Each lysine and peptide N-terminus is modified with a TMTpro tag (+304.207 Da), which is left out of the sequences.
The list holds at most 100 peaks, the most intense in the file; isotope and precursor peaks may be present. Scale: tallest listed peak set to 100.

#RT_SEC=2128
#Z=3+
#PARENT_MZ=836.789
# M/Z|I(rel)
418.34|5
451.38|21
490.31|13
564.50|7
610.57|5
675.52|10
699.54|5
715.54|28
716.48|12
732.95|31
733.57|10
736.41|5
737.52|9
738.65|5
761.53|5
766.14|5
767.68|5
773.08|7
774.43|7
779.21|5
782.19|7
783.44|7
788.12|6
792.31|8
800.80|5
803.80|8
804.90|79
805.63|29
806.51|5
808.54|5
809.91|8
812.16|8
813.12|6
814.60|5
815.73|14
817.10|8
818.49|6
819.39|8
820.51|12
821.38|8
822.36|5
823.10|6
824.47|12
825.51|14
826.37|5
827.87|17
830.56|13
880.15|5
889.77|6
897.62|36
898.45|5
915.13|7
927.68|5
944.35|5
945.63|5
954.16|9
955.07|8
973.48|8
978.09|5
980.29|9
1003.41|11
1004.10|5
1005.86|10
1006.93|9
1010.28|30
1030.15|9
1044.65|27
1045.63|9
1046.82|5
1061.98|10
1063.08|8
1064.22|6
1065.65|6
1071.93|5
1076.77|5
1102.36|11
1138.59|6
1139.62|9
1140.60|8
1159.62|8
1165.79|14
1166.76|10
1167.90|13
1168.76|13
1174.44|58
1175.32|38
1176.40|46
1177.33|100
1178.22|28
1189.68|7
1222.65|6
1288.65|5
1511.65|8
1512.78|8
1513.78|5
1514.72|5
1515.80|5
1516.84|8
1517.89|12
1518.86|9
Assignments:
- 897.62: b11 2+
- 732.95: b8 2+
- 1010.28: y15 2+
- 715.54: y6
- 1044.65: y9
- 490.31: b2
- 830.56: y7
- 1167.90: b16 2+
- 716.48: y6 13C
- 1102.36: b15-H2O 2+
- 1003.41: b13 2+
- 675.52: b7 2+
- 954.16: b12 2+
- 1045.63: y9 13C
- 1159.62: y10
- 1288.65: y11
- 945.63: y8
Call: GQPSNKEDVDDLVSQLR (secure, 99%)
Molecular formula: C94[13C]14H180N26[15N]4O37 | Calculated monoisotopic mass: 2507.3477 Da | Explained intensity: 22% | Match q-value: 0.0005 | Organism: Homo sapiens

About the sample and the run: The sample comes from Homo sapiens. Digestion: trypsin. MS instrument: Orbitrap Fusion Lumos | fragmentation: CID. Fragments were measured at unit resolution, so match them within 0.5 m/z.